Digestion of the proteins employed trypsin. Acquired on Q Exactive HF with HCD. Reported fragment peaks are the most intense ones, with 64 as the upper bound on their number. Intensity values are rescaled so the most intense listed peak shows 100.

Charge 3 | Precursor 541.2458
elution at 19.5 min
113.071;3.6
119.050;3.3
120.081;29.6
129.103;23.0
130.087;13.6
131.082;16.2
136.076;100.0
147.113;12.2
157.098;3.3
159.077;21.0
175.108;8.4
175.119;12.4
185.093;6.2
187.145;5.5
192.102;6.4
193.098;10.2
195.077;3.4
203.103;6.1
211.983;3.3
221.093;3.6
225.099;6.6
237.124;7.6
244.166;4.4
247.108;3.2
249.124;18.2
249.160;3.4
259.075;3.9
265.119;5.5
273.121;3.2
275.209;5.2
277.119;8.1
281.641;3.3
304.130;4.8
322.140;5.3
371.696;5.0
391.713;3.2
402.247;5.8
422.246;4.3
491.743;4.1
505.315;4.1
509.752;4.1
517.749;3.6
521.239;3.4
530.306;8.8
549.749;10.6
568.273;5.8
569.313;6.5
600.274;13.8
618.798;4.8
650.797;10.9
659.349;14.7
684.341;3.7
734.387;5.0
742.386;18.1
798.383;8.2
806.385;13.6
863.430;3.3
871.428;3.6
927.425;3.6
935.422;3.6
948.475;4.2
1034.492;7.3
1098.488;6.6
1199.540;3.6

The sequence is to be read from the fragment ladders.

The precursor appears at m/z 541.2458 with charge 3+; its neutral mass is 1620.716 Da.

y series, C-terminal end first, starting from the mass of water plus a proton (19.018):
y1 147.113: +128.095 = K
y2 275.209: +128.096 = K
y3 422.246: +147.037 = M(+15.99)
y4 569.313: +147.067 = F
y5 684.341: +115.028 = D
y6 798.383: +114.042 = N
y7 927.425: +129.042 = E
y9 1098.488: +171.063 = a gap that could be G + N
y10 1199.540: +101.052 = T
What is left from the last y ion to MH+: 422.18 = a gap, not read here

Beginning at a proton (1.007), read the b ions from the N-terminus:
b2 159.077: +158.070 = a gap that could be A + S, or G + T
b3 322.140: +163.063 = Y

b 322.140 plus y 1199.540 differs from the neutral mass plus two protons by 101.05 = T

So far the sequence reads [158.070]YTT[171.063]ENDFM[Oxidation]KK, with masses in place of the unread parts.

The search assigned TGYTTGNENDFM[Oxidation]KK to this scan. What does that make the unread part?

TG accounts for the 158.070 gap (calc. 158.069).
GN accounts for the 171.063 gap (calc. 171.064).
The peptide's calculated mass is 1620.709 Da.

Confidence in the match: 99%
Peak annotations: 120.081 imm(F); 129.103 y1-H2O; 130.087 y1-NH3; 131.082 a2; 136.076 imm(Y); 147.113 y1; 159.077 b2; 175.108 internal-TT-CO; 185.093 internal-TT-H2O; 193.098 internal-GY-CO; 203.103 internal-TT; 221.093 internal-GY; 237.124 internal-YT-CO; 247.108 internal-YT-H2O; 265.119 internal-YT; 273.121 internal-TGN; 275.209 y2; 304.130 b3-H2O; 322.140 b3; 422.246 y3; 505.315 y4-CH4SO; 517.749 y9-CH4SO++; 521.239 y8++; 549.749 y9++; 568.273 y10-CH4SO++; 569.313 y4; 600.274 y10++; 618.798 y11-CH4SO++; 650.797 y11++; 684.341 y5; 734.387 y6-CH4SO; 798.383 y6; 863.430 y7-CH4SO; 927.425 y7; 1034.492 y9-CH4SO; 1098.488 y9; 1199.540 y10